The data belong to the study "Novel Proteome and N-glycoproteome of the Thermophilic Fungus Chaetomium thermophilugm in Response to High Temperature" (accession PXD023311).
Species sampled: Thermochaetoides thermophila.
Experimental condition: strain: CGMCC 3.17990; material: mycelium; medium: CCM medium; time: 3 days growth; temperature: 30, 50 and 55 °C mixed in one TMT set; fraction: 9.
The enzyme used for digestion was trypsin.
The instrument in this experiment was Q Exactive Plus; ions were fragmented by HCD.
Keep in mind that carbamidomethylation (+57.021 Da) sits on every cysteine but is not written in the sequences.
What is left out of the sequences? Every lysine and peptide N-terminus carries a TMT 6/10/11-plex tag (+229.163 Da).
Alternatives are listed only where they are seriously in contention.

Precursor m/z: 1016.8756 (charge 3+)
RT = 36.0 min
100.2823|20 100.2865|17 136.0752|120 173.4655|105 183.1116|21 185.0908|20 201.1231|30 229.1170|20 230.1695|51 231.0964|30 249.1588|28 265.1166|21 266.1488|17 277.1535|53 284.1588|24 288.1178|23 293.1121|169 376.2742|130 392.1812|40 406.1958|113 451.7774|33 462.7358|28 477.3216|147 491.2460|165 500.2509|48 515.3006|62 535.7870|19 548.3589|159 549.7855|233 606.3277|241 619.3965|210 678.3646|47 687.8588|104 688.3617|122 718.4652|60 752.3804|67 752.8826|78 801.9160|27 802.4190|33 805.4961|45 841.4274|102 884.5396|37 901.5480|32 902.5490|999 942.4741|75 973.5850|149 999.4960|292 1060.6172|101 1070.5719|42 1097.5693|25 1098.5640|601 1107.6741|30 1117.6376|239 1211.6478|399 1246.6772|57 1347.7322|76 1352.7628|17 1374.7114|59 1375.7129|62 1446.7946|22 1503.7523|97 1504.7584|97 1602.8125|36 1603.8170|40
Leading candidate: GLDYYTGVIYEVVTEGSAPSVAATK (confidence 99%)
Mods: only the fixed ones
Elemental formula: C133[13C]8H220N28[15N]2O44
Mass error: -1.9 ppm
Bonds covered: 22 of 24
Source protein: Histidine--tRNA ligase, mitochondrial (CTHT_0057790, G0SCM8)
Position in protein: 279-303
Precursor neutral mass: 3047.605 Da
Order not fixed by the main ion series: G1-D3
Explained peaks:
y1	376.2742
y2	477.3216
y3	548.3589
y4	619.3965
y5	718.4652
y6	805.4961
y7	902.5490
y7²⁺	451.7774
y8	973.5850
y9	1060.6172
y10	1117.6376
y11	1246.6772
y12	1347.7322
y13	1446.7946
b3	515.3006
b4	678.3646
b5	841.4274
b6	942.4741
b7	999.4960
b8	1098.5640
b9	1211.6478
b10	1374.7114
b11	1503.7523
b12	1602.8125
y7-H2O	884.5396
a8	1070.5719
int VT-H2O	183.1116
int PS	185.0908
int VT	201.1231
int LD	229.1170
int TE	231.0964
int IY-CO	249.1588
int YT	265.1166
int PSV-H2O	266.1488
int IY	277.1535
int PSV	284.1588
int TEG	288.1178
int YE	293.1121
int LDY	392.1812
int IYE	406.1958
int YEVV	491.2460
imm. Y	136.0752
cleaved tag	230.1695
b10 M+1	1375.7129
b11 M+1	1504.7584
b12 M+1	1603.8170